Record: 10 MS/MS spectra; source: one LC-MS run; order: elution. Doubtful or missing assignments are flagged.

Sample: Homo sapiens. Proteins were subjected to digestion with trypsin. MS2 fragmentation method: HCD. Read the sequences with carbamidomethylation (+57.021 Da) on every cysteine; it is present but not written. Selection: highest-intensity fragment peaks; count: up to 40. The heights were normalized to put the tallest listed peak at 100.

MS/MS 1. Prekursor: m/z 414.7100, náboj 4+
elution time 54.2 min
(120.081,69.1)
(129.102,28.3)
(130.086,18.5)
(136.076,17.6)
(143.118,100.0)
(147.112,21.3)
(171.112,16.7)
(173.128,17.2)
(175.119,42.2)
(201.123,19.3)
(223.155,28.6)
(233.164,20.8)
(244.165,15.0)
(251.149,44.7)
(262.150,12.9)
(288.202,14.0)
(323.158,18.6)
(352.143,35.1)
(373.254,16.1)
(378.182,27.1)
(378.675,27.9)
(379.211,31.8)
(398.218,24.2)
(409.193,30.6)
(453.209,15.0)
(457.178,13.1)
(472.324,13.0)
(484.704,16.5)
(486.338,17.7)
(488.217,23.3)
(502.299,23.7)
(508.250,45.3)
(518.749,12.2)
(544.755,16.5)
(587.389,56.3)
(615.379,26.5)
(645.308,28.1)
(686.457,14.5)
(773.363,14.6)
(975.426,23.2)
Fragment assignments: 120.08 imm F | 143.12 a2 | 171.11 b2 | 173.13 internal-LS-CO | 175.12 y1 | 201.12 internal-LS | 223.16 internal-LH-CO | 251.15 internal-LH | 323.16 y5++ | 378.18 y6-H2O++ | 378.68 y6-NH3++ | 379.21 y3 | 398.22 internal-FLH | 409.19 y10+++ | 453.21 internal-HLSN(deam) | 488.22 y8++ | 508.25 y4 | 544.76 y9++ | 645.31 y5 | 773.36 y6 | 975.43 y8
Best hit: GIFLHLSN(deam)QHEFGR
Probability correct: 75%
Also possible: GIFLHLSNQ(deam)HEFGR 20%

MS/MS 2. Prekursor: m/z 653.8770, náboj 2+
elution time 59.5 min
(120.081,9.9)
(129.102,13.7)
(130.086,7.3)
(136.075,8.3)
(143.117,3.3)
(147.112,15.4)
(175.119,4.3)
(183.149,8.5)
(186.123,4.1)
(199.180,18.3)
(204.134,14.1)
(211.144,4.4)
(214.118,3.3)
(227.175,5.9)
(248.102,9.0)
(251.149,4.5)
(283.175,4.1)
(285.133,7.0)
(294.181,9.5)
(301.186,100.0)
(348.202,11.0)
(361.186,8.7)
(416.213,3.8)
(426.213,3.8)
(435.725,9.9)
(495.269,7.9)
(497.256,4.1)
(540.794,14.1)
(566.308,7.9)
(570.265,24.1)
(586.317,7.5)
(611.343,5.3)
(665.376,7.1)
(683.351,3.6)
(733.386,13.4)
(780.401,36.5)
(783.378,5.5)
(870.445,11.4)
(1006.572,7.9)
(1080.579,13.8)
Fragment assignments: 120.08 imm F | 129.10 y1-H2O | 130.09 y1-NH3 | 147.11 y1 | 183.15 internal-LP-CO | 186.12 y2-H2O | 199.18 a2 | 204.13 y2 | 211.14 internal-LP | 227.18 b2 | 251.15 internal-LH | 283.18 y3-H2O | 285.13 internal-HF | 301.19 y3 | 348.20 internal-PLH | 416.21 y4 | 435.73 y8++ | 495.27 internal-PLHF | 540.79 y10++ | 566.31 internal-PLHFA | 586.32 y6 | 665.38 internal-PLHFAV | 733.39 y7 | 870.45 y8 | 1006.57 b9 | 1080.58 y10
Best hit: LLPLHFAVDPGK
Probability correct: 99%

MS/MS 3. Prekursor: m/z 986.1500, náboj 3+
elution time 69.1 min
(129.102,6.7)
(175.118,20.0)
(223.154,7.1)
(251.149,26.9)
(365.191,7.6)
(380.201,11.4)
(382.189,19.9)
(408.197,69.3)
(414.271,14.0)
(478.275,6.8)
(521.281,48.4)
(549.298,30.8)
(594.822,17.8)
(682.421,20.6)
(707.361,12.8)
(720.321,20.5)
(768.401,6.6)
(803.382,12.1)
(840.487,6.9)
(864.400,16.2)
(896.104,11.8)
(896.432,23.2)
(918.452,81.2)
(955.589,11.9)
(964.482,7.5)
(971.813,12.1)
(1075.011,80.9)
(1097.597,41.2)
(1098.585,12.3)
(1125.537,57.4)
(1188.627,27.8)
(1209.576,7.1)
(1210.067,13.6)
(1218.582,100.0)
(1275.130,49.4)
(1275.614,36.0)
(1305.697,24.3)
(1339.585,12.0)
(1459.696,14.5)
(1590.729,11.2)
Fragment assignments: 175.12 y1 | 223.15 internal-IH-CO | 251.15 internal-IH | 380.20 a3 | 408.20 b3 | 521.28 b4 | 549.30 y9++ | 707.36 b5 | 864.40 b15-NH3++ | 896.10 y23+++ | 896.43 y23+++ 13C | 918.45 y16++ | 1075.01 y19++ | 1097.60 y9 | 1125.54 y20++ | 1209.58 y21-H2O++ | 1210.07 y21-NH3++ | 1218.58 y21++ | 1275.13 y22++
Best hit: (carb)-NIHLWTPTDGGSWHVDQRPFVGHTR
Probability correct: 90%

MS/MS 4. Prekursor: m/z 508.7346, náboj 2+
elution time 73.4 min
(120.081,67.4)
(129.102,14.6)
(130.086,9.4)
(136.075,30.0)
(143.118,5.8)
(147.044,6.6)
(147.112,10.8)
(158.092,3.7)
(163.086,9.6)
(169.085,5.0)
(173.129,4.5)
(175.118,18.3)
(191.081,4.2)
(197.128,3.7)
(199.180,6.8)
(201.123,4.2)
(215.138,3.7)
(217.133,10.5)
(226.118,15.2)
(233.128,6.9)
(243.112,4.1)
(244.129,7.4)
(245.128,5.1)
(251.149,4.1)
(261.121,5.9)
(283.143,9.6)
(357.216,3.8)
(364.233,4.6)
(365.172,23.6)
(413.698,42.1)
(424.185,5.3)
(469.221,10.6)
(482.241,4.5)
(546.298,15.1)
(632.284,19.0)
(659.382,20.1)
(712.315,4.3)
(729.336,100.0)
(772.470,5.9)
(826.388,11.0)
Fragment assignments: 120.08 imm F | 136.08 imm Y | 158.09 y1-NH3 | 163.09 a1 | 175.12 y1 | 191.08 b1 | 233.13 internal-PY-CO | 261.12 internal-PY | 365.17 y5++ | 413.70 y6++ | 424.19 internal-PYY | 469.22 y3 | 632.28 y4 | 712.32 y5-NH3 | 729.34 y5 | 826.39 y6
Best hit: (carb)-FPPYYMR
Probability correct: 99%

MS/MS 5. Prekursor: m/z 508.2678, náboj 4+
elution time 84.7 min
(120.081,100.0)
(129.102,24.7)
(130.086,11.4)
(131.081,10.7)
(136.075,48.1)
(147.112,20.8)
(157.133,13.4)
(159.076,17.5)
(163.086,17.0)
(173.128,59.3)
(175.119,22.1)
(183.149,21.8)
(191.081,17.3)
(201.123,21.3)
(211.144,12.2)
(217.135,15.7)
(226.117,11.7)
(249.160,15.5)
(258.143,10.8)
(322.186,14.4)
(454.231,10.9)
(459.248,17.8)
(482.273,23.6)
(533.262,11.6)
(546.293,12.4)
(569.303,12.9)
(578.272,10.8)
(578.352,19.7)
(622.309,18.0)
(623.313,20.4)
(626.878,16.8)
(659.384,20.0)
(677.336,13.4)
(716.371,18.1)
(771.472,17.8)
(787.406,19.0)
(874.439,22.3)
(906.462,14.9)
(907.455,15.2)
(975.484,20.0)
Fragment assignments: 120.08 imm F | 129.10 y1-H2O | 130.09 y1-NH3 | 131.08 internal-TG-CO | 147.11 y1 | 159.08 internal-TG | 173.13 a2 | 201.12 b2 | 258.14 internal-TGV | 482.27 y4 | 569.30 y5 | 716.37 y6 | 787.41 y7 | 874.44 y8 | 906.46 y18-H2O++ | 975.48 y9
Best hit: SLTGVVN(deam)AQALTSAFSPHTK
Probability correct: 55%
Also possible: SLTGVVNAQ(deam)ALTSAFSPHTK 35%

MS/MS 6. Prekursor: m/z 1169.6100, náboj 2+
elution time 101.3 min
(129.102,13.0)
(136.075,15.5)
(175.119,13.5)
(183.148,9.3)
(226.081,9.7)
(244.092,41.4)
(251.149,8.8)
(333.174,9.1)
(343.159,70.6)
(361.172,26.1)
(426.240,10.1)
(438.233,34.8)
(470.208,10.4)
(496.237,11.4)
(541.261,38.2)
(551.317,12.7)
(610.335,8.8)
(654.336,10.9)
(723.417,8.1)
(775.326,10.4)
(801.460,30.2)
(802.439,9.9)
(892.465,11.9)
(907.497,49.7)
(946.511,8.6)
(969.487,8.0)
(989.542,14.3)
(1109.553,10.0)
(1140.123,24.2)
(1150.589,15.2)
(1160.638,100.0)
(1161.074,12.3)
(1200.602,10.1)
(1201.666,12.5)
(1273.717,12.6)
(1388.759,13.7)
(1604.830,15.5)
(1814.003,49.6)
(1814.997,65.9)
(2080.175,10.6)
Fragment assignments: 129.10 y1-H2O | 136.08 imm Y | 244.09 b3-H2O | 251.15 internal-HI | 333.17 a4 | 343.16 b4-H2O | 361.17 b4 | 438.23 y3 | 541.26 internal-PLSQD | 551.32 y4 | 610.34 internal-PYVHI | 723.42 internal-PYVHII | 801.46 y6 | 802.44 y13++ | 907.50 y15++ | 1160.64 y9 | 1273.72 y10 | 1388.76 y11 | 1814.00 y15 | 1815.00 y15 13C
Best hit: SSSVYPLSQDLPYVHIIYQK at M+1
Probability correct: 90%

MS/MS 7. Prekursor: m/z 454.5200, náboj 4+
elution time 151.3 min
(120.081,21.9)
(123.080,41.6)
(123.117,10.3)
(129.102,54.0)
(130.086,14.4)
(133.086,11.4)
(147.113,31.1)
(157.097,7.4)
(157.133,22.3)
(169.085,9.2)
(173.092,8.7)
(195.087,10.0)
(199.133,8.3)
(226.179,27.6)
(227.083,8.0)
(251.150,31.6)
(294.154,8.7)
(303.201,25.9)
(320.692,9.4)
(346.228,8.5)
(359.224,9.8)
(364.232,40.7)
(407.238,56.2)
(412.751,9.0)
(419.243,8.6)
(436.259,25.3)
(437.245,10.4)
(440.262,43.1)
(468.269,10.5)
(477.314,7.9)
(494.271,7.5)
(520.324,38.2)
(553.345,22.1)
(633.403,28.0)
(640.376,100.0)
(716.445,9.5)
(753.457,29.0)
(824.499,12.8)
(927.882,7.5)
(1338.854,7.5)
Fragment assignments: 129.10 a1 | 130.09 y1-NH3 | 147.11 y1 | 157.10 b1 | 195.09 internal-HG | 251.15 internal-LH | 294.15 internal-HGV | 303.20 y3 | 320.69 y6++ | 364.23 internal-LHL | 407.24 b3 | 412.75 y8++ | 440.26 y4 | 468.27 y9-H2O++ | 477.31 internal-LHLL | 520.32 b4 | 553.35 y5 | 633.40 b5 | 640.38 y6 | 716.45 b6-H2O | 753.46 y7 | 824.50 y8
Best hit: (carb)-ILHLLTQEALSIHGVK
Probability correct: 90%

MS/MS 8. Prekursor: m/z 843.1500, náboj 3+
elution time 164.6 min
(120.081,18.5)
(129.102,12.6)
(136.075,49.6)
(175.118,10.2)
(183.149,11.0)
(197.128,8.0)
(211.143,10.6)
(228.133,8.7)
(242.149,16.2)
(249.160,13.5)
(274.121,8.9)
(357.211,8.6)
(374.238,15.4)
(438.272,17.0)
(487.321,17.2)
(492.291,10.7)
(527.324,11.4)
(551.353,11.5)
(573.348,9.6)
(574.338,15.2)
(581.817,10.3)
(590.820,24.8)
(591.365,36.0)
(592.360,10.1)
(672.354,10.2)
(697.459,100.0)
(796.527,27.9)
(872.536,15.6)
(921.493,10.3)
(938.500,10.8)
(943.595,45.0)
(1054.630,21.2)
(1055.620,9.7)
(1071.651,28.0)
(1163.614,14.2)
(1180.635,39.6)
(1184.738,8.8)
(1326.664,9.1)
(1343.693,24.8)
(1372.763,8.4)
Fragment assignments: 120.08 imm F | 129.10 y1-H2O | 136.08 imm Y | 183.15 internal-PL-CO | 197.13 internal-VP | 211.14 internal-PL | 228.13 internal-LN | 242.15 b2 | 357.21 y3-NH3 | 374.24 y3 | 438.27 internal-PLLN | 487.32 y4 | 492.29 b4 | 551.35 internal-PLLNL | 573.35 b5-H2O | 574.34 b5-NH3 | 581.82 b10-H2O++ | 590.82 b10++ | 591.37 b5 | 672.35 b11++ | 697.46 y6 | 796.53 y7 | 921.49 b8-NH3 | 938.50 b8 | 943.60 y8 | 1054.63 y9-NH3 | 1071.65 y9 | 1163.61 b10-NH3 | 1180.64 b10 | 1184.74 y10 | 1326.66 b11-NH3 | 1343.69 b11
Best hit: QLLHVPYSLEYIQFVPLLNLK
Probability correct: 99%

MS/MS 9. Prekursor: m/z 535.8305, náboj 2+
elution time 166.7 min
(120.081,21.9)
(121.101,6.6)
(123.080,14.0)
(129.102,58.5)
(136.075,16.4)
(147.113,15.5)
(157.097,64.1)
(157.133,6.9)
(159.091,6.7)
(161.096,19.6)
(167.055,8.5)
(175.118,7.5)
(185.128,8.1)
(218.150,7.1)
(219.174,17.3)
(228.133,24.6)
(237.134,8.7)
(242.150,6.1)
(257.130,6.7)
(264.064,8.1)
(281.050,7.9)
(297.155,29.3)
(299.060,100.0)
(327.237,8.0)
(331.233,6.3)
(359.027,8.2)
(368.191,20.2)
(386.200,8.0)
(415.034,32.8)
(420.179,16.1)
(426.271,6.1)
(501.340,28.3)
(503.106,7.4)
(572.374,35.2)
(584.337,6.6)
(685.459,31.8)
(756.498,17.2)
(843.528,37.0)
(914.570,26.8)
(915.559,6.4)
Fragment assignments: 129.10 a1 | 147.11 y1 | 157.10 b1 | 157.13 internal-AL-CO | 185.13 internal-AL | 218.15 y2 | 228.13 b2 | 242.15 internal-LAG | 297.16 b3-H2O | 331.23 y3 | 368.19 b4-H2O | 386.20 b4 | 501.34 y5 | 572.37 y6 | 685.46 y7 | 756.50 y8 | 843.53 y9 | 914.57 y10
Best hit: (carb)-LASALAGLIAK
Probability correct: 99%

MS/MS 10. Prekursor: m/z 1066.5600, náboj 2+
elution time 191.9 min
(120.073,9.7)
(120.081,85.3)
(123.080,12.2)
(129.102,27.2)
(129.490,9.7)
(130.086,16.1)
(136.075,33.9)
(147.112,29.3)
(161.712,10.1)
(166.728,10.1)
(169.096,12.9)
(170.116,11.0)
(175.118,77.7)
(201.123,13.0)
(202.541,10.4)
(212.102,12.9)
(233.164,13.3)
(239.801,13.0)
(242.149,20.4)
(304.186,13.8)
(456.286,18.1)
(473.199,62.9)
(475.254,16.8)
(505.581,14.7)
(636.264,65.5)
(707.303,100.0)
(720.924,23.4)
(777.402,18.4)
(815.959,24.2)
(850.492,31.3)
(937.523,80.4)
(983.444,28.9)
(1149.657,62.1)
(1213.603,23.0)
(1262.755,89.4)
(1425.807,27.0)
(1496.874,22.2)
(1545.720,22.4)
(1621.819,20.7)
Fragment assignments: 120.08 imm F | 136.08 imm Y | 175.12 y1 | 201.12 internal-LS | 456.29 y4 | 473.20 b4 | 636.26 b5 | 707.30 b6 | 850.49 y8 | 937.52 y9 | 983.44 b8 | 1149.66 y11 | 1262.76 y12 | 1425.81 y13 | 1496.87 y14
Best hit: (pyro)-QVFDYAYIVLSHAVSPLAR
Probability correct: 99%